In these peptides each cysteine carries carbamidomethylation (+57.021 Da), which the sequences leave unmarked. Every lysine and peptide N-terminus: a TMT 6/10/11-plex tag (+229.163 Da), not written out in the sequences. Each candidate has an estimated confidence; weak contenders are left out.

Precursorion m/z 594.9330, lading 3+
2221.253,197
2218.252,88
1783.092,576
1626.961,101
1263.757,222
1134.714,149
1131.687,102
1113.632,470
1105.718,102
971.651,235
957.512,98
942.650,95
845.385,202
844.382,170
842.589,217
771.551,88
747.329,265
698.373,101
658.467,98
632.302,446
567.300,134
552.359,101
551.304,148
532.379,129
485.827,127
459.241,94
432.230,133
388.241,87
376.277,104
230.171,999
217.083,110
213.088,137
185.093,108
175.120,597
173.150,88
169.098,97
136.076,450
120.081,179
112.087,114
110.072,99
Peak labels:
- y1 +R, 175.120
- b3 +SSY, 567.300
- immonium H, 110.072
- immonium R-17, 112.087
- immonium Y, 136.076
- tag ion, 230.171
Best hit: SSYHCAMNNENAR
Posterior probability: 60%
Close rivals: something unlisted (prob. 40%)

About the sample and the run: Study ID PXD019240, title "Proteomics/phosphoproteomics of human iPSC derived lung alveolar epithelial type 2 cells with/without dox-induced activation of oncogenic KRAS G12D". Sample origin: Homo sapiens. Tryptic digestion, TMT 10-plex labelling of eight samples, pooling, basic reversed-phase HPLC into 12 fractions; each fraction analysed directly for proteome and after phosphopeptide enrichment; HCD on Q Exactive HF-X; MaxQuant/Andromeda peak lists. The sample: strain: iPSC line with NKX2-1 GFP and SFTPC tdTomato reporters; material: iPSC-derived alveolar epithelial type 2 cells; genotype: doxycycline-inducible KRAS G12D in AAVS1; extract: whole proteome; tmt mix: doxycycline vs vehicle. Peptides were produced with trypsin as the protease. MS used: Q Exactive HF-X. These are deconvoluted peaks, so an ion of higher charge, the precursor included, can appear at its 1+ m/z.